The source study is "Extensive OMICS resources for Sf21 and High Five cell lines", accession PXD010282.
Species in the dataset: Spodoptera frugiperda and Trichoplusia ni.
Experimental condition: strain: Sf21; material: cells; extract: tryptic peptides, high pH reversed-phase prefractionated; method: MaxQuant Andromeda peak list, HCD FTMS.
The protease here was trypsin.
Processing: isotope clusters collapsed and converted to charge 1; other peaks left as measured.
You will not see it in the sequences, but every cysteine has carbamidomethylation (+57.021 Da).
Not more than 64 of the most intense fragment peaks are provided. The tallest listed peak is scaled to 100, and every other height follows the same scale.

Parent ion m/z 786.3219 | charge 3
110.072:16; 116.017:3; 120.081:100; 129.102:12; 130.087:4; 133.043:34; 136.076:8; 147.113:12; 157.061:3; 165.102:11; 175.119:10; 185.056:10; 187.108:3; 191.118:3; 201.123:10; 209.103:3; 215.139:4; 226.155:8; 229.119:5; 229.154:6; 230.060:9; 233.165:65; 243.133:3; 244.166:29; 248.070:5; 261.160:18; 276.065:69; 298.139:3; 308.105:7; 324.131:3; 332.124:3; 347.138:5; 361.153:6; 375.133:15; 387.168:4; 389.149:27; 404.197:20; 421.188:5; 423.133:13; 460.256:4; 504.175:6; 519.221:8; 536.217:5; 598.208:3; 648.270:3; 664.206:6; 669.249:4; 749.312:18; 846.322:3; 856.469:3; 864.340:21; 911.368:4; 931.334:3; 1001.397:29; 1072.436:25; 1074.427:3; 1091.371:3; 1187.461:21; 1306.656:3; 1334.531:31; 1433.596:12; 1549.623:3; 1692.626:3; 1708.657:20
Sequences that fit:
1. LFCDICDVFDAHDTEDCPK (prob. 0.99)
PTMs: only the fixed ones | Elemental formula: C99H145N25O36S3 | Precursor error: -0.3 ppm | Intensity explained: 84% | Backbone bonds with an ion: 16 of 18 | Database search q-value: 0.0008
Peaks accounted for:
110.072:16 = imm. H; 116.017:3 = ?; 120.081:100 = imm. F; 129.102:12 = y1-18; 130.087:4 = y1-17; 133.043:34 = imm. C(cam); 136.076:8 = ?; 147.113:12 = y1; 157.061:3 = ?; 165.102:11 = ?; 175.119:10 = ?; 185.056:10 = ?; 187.108:3 = ?; 191.118:3 = ?; 201.123:10 = int DI-28; 209.103:3 = int AH; 215.139:4 = ?; 226.155:8 = y2-18; 229.119:5 = int DI; 229.154:6 = ?; 230.060:9 = ?; 233.165:65 = a2; 243.133:3 = ?; 244.166:29 = y2; 248.070:5 = int CD-28; 261.160:18 = b2; 276.065:69 = int CD; 298.139:3 = ?; 308.105:7 = int FC; 324.131:3 = int DAH; 332.124:3 = ?; 347.138:5 = ?; 361.153:6 = ?; 375.133:15 = int CDV; 387.168:4 = y3-17; 389.149:27 = int CDI; 404.197:20 = y3; 421.188:5 = b3; 423.133:13 = int FCD; 460.256:4 = ?; 504.175:6 = int DICD; 519.221:8 = y4; 536.217:5 = b4; 598.208:3 = ?; 648.270:3 = y5; 664.206:6 = ?; 669.249:4 = ?; 749.312:18 = y6; 846.322:3 = y7-18; 856.469:3 = ?; 864.340:21 = y7; 911.368:4 = y15(2+); 931.334:3 = ?; 1001.397:29 = y8; 1072.436:25 = y9; 1074.427:3 = ?; 1091.371:3 = ?; 1187.461:21 = y10; 1306.656:3 = ?; 1334.531:31 = y11; 1433.596:12 = y12; 1549.623:3 = ?; 1692.626:3 = ?; 1708.657:20 = y14